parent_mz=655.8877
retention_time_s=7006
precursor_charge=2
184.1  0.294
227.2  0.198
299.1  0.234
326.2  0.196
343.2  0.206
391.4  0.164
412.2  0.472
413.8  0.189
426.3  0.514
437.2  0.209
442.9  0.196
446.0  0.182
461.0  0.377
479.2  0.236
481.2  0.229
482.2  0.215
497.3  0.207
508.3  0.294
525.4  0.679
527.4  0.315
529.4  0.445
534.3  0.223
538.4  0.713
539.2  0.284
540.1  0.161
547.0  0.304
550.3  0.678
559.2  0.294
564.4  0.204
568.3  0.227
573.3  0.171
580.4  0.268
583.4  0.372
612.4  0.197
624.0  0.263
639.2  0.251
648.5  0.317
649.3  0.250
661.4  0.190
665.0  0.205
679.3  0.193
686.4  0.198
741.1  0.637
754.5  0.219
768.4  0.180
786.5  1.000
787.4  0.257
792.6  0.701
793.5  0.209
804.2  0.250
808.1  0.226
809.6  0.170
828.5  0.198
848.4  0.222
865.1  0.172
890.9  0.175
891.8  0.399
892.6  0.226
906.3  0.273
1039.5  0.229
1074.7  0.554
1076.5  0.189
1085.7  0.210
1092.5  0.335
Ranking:
- LLAQVPGLVNSVT (very high, 99%)
Formula: C59H103N15O18 | Calculated monoisotopic mass: 1309.7606 Da | Precursor error: +0.2 ppm | Bonds covered: 5 of 12 | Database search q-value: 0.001 | Protein match: Centriolar satellite-associated tubulin polyglutamylase complex regulator 1 (CSTPP1, Q9H6J7) | Location: 274-286 | Protein's organism: Homo sapiens | Peptide ends: one end was not made by the enzyme | Order not shown by the fragments: A3-Q4, P6-L8, V9-S11, V12-T13
Peak annotations:
y8 786.5
b8 792.6
b5 525.4
b4 426.3
b11 1092.5
b5-NH3 508.3
y8+i 787.4
b8+i 793.5
a5 497.3
b2 227.2
b7-H2O 661.4

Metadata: The sample was taken from Homo sapiens. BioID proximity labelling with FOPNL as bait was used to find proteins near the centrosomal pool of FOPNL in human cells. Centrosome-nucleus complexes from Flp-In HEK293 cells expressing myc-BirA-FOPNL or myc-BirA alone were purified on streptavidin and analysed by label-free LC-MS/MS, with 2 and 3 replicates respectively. Experimental condition: strain: HEK293 Flp-In T-REx; material: centrosome-nucleus complexes; extract: streptavidin pull-down (BioID). Enzyme used for proteolysis: trypsin. The instrument in this experiment was Orbitrap Fusion; ions were fragmented by CID. Low-resolution MS/MS; allow 0.5 m/z on fragment masses.